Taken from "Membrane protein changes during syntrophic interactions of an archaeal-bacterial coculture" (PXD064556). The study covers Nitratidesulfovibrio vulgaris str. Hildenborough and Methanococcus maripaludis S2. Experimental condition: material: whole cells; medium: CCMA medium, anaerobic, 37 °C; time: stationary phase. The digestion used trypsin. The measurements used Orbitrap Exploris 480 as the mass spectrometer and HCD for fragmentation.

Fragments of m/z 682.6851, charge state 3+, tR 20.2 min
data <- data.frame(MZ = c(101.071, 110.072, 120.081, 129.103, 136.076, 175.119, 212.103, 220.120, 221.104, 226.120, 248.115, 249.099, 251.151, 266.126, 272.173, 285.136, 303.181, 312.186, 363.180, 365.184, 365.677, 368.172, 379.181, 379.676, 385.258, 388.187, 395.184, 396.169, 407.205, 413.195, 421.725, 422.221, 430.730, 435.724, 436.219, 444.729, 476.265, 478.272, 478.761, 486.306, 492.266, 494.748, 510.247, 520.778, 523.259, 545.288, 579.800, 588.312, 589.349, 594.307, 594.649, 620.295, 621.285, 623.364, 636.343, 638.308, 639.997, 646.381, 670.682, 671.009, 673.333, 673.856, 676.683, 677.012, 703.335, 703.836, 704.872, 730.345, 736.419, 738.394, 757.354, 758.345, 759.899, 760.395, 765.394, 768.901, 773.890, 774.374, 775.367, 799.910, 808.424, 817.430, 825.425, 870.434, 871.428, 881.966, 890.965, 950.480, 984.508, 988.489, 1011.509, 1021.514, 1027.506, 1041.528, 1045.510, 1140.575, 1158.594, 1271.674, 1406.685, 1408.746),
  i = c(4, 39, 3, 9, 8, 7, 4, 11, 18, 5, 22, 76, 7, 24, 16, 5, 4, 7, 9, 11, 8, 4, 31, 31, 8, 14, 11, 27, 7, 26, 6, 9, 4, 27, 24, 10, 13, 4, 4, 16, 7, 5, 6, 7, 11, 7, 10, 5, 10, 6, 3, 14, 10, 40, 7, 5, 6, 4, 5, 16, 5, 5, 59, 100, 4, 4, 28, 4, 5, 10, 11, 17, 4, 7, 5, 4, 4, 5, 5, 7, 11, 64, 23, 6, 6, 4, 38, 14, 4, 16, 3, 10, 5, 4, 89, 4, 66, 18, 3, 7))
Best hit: QHFPQHLIGYSDHTLPR
Confidence in the match: near certain, 99%
Calculated monoisotopic mass: 2045.0231 Da
Precursor mass error: +5.0 ppm
Bonds covered: 16 of 16
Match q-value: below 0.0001
Protein: NeuB family protein (DVU_0349, Q72F65)
Position in protein: 205-221
Measured neutral mass: 2045.033 Da
Peak assignments: 677.012 prec-NH3+++, 1045.510 y(9), 249.099 b(2)-NH3, 1158.594 y(10), 817.430 y(14)++, 676.683 prec-H2O+++, 623.364 y(5), 110.072 imm. H, 890.965 y(15)++, 379.676 b(6)-NH3++, 379.181 b(6)-H2O++, 704.872 y(12)++, 435.724 b(7)-H2O++, 396.169 b(3)-NH3, 413.195 b(3), 266.126 b(2), 436.219 b(7)-NH3++, 825.425 y(7), 248.115 b(2)-H2O, 1271.674 y(11), 758.345 b(6)-NH3, 486.306 y(4), 988.489 y(8), 272.173 y(2), 388.187 b(6)++, 620.295 b(5)-H2O, 950.480 y(16)-H2O++, 476.265 PQHL internal, 395.184 b(3)-H2O, 757.354 b(6)-H2O, 808.424 y(14)-H2O++, 523.259 y(9)++, 579.800 y(10)++, 738.394 y(6), 621.285 b(5)-NH3, 444.729 b(7)++, 589.349 PQHLI internal, 363.180 PQH internal, 385.258 y(3), 136.076 imm. Y, 175.119 y(1), 1408.746 y(12), 492.266 b(8)-H2O++, 312.186 y(5)++, 760.395 y(13)-NH3++, 251.151 HL internal, 636.343 y(11)++, 545.288 y(14)+++, 520.778 b(9)-H2O++, 639.997 y(16)+++, 510.247 b(4), 871.428 b(7)-NH3, 870.434 b(7)-H2O, 226.120 PQ internal, 638.308 b(5), 1027.506 y(9)-H2O, 494.748 y(8)++, 285.136 HF internal, 775.367 b(6), 768.901 y(13)++, 703.836 b(12)-NH3++, 703.335 b(12)-H2O++, 881.966 y(15)-H2O++, 1041.528 b(9)-NH3, 303.181 y(5)-H2O++, 101.071 a(1), 759.899 y(13)-H2O++, 984.508 b(8)-NH3, 1140.575 y(10)-H2O, 120.081 imm. F